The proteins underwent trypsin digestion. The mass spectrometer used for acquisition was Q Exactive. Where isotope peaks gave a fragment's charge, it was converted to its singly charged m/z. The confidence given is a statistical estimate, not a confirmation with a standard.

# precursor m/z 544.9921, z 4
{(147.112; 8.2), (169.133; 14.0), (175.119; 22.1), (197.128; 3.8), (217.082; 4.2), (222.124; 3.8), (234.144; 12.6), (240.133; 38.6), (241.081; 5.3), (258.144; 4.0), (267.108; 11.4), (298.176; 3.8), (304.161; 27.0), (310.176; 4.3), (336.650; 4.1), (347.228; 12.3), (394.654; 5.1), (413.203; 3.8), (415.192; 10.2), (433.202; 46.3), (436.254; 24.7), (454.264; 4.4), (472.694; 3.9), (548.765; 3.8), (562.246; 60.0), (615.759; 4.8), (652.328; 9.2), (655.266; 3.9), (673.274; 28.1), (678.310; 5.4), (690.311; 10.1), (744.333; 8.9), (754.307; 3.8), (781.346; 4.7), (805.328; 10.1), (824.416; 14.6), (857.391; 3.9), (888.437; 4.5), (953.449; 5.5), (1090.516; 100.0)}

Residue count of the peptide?
Residue count: 18.

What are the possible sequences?
EKPVTDSNKDEEDQEEER (high, 99%)

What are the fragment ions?
| m/z | ion |
|---|---|
| 169.133 | internal-PV-CO |
| 175.119 | y1 |
| 197.128 | internal-PV |
| 217.082 | internal-TD |
| 240.133 | b2-H2O |
| 258.144 | b2 |
| 298.176 | internal-PVT |
| 304.161 | y2 |
| 336.650 | y5-H2O^2 |
| 394.654 | y6-NH3^2 |
| 413.203 | internal-PVTD |
| 415.192 | b11^3 |
| 433.202 | y3 |
| 436.254 | b4-H2O |
| 454.264 | b4 |
| 548.765 | b10-H2O^2 |
| 562.246 | y4 |
| 652.328 | b6-H2O |
| 673.274 | y5-NH3 |
| 690.311 | y5 |
| 744.333 | b13^2 |
| 754.307 | y12^2 |
| 805.328 | y6 |